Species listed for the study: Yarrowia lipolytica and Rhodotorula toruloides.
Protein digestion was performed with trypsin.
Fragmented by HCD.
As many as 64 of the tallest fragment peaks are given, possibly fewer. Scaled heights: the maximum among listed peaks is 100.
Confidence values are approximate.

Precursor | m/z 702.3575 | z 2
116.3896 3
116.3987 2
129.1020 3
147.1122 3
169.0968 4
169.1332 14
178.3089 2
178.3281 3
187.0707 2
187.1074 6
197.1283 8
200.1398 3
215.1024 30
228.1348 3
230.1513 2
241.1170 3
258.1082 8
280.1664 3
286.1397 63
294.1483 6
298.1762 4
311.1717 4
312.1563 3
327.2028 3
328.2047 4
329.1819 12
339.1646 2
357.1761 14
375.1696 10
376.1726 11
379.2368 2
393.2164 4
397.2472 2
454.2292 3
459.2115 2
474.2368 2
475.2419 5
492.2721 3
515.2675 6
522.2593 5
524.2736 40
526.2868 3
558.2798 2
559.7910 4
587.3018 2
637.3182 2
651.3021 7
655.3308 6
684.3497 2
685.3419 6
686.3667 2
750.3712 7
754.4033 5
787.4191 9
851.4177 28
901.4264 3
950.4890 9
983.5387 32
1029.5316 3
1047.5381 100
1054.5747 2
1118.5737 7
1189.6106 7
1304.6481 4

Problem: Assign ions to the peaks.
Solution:
- 129.1020: y1-H2O+
- 147.1122: y1+
- 169.0968: int AP
- 169.1332: int PV-CO
- 187.0707: int DA
- 187.1074: a2+
- 197.1283: int PV
- 215.1024: b2+
- 230.1513: y2-CH4SO+
- 258.1082: int DAA
- 280.1664: int PVT-H2O
- 286.1397: b3+
- 294.1483: y2+
- 298.1762: int PVT
- 329.1819: a4+
- 339.1646: b4-H2O+
- 357.1761: b4+
- 393.2164: y3+
- 397.2472: int PVTV
- 454.2292: b5+
- 459.2115: int TVEE
- 492.2721: y9-CH4SO++
- 515.2675: y9-H2O++
- 522.2593: y4+
- 524.2736: y9++
- 526.2868: int PVTVE
- 559.7910: y10++
- 587.3018: y5-CH4SO+
- 651.3021: y5+
- 655.3308: int PVTVEE
- 686.3667: y6-CH4SO+
- 750.3712: y6+
- 787.4191: y7-CH4SO+
- 851.4177: y7+
- 950.4890: y8+
- 983.5387: y9-CH4SO+
- 1029.5316: y9-H2O+
- 1047.5381: y9+
- 1054.5747: y10-CH4SO+
- 1118.5737: y10+
- 1189.6106: y11+
- 1304.6481: y12+

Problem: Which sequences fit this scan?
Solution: {"VDAAPVTVEEVM(ox)K": "99%"}